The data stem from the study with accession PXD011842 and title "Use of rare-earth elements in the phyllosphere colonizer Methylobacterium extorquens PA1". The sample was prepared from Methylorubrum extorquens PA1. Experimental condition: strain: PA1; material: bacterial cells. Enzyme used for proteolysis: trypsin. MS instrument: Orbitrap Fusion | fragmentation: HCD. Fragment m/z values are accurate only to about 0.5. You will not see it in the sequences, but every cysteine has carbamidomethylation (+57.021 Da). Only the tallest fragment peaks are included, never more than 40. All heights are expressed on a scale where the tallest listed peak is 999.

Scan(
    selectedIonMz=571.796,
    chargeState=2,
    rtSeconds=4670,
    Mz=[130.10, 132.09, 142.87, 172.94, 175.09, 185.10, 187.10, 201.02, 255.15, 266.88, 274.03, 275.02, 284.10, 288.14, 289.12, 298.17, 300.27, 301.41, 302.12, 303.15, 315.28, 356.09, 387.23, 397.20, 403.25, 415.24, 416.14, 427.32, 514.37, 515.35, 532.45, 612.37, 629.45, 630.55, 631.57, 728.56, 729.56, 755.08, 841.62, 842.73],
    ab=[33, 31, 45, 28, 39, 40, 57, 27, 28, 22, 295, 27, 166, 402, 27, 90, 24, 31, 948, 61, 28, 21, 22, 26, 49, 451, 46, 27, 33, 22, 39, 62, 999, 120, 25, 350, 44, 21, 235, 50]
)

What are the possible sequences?
DWLVPEDIR
Posterior probability: 99%

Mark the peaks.
y1 = 175.09, y4++ = 266.88, a2 = 274.03, b2-H2O = 284.10, y2 = 288.14, b2 = 302.12, y5++ = 315.28, a3 = 387.23, b3-H2O = 397.20, y3 = 403.25, b3 = 415.24, b3 13C = 416.14, y4 = 532.45, y5-NH3 = 612.37, y5 = 629.45, y5 13C = 630.55, y6 = 728.56, y6 13C = 729.56, y7 = 841.62, y7 13C = 842.73

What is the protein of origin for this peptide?
MoxR family ATPase (KEC54_23250, A0AAX3WCK6), residues 296 to 304 (shared; other genes: 2).

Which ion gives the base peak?
At m/z 629.45 the ion is y5, which denotes the last 5 residues (PEDIR), charge 1+.

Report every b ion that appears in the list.
b2 and b3.